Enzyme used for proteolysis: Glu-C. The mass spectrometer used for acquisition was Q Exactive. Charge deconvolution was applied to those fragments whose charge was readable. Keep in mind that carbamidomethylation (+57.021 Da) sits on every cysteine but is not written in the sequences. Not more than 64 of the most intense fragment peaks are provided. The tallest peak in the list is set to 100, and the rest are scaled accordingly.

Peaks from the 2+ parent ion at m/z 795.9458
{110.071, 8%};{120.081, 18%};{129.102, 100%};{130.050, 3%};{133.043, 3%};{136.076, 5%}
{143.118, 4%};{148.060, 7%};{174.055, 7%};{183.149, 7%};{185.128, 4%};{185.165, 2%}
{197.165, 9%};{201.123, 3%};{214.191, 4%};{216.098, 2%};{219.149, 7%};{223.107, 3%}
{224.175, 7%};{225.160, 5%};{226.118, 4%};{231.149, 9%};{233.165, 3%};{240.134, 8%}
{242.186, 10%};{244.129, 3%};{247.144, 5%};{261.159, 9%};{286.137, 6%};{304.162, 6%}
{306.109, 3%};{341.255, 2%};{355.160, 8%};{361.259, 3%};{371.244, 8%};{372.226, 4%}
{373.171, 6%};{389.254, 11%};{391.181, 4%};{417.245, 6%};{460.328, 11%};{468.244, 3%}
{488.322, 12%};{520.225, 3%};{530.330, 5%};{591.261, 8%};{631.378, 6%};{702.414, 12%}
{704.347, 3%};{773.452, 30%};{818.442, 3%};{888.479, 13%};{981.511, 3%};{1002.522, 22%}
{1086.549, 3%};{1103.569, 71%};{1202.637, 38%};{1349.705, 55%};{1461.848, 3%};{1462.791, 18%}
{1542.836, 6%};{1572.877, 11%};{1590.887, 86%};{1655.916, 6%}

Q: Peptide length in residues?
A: 14 amino acid residues.

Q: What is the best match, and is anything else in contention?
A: {"KLFVTNDAATILRE": "99%"}

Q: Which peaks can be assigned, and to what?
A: 148.060 y1 | 304.162 y2 | 417.245 y3 | 530.330 y4 | 631.378 y5 | 702.414 y6 | 773.452 y7 | 888.479 y8 | 1002.522 y9 | 1103.569 y10 | 1202.637 y11 | 1349.705 y12 | 1462.791 y13 | 242.186 b2 | 389.254 b3 | 488.322 b4 | 818.442 b7 | 130.050 y1-H2O | 1086.549 y10-NH3 | 224.175 b2-H2O | 225.160 b2-NH3 | 371.244 b3-H2O | 372.226 b3-NH3 | 214.191 a2 | 361.259 a3 | 460.328 a4 | 1590.887 precursor | 201.123 int(VT) | 216.098 int(TN) | 219.149 int(FV-CO) | 226.118 int(AAT-H2O) | 233.165 int(LF-CO) | 244.129 int(AAT) | 247.144 int(FV) | 261.159 int(LF) | 120.081 immonium F

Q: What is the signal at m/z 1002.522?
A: It is y9 at m/z 1002.522: the last 9 residues (NDAATILRE), charge 1+.

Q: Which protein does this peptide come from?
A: T-complex protein 1 subunit theta (CCT8, P50990), residues 62 to 75.

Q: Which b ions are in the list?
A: b2, b3, b4 and b7.

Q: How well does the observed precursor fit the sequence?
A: We calculate m/z 795.9461, so the error is -0.4 ppm.